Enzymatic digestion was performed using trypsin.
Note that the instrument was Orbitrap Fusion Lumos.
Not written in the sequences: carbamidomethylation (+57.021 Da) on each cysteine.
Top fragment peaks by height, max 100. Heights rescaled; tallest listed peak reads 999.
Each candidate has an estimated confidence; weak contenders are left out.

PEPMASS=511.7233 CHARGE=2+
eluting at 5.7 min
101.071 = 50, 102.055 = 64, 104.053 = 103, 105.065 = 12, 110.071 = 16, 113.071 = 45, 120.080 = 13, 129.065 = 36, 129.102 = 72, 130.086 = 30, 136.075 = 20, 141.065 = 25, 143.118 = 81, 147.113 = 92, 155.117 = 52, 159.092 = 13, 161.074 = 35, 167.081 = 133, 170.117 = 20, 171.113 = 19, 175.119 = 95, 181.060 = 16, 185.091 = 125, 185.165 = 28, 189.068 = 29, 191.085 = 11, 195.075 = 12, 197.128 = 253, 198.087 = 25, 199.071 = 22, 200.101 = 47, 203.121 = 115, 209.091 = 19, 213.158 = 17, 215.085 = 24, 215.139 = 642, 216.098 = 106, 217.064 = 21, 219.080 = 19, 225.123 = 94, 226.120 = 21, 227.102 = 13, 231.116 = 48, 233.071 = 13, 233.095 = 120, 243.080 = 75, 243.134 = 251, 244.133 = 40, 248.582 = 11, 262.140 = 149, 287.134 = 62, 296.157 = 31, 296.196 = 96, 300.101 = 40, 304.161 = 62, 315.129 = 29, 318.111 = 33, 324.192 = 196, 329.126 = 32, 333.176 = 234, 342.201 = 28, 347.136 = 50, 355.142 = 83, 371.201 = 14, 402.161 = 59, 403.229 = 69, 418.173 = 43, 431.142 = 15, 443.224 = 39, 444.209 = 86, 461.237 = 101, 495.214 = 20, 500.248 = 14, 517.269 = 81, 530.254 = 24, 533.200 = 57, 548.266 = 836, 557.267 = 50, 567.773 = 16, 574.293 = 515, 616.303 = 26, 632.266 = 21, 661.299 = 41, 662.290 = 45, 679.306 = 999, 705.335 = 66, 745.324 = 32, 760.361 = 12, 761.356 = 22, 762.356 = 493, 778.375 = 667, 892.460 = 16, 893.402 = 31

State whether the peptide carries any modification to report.
No, none.

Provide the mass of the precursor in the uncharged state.
1021.432 Da, i.e. (m/z − 1.00728) × 2.

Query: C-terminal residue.
It is arginine (R).

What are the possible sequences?
EMGMGNVER
Match confidence: very strong, 99%

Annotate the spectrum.
102.055 = a1, 104.053 = imm(M), 175.119 = y1, 233.095 = a2, 243.080 = b2-H2O, 287.134 = y2-NH3, 300.101 = b3-H2O, 304.161 = y2, 318.111 = b3, 403.229 = y3, 431.142 = b4-H2O, 500.248 = y4-NH3, 517.269 = y4, 557.267 = y5-NH3, 574.293 = y5, 705.335 = y6, 745.324 = y7-NH3, 762.356 = y7, 893.402 = y8

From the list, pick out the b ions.
b3.

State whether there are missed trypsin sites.
No missed sites.

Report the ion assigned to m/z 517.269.
Peak at m/z 517.269, assigned y4: the last 4 residues (NVER), charge 1+.

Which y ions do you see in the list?
y1, y2, y3, y4, y5, y6, y7 and y8.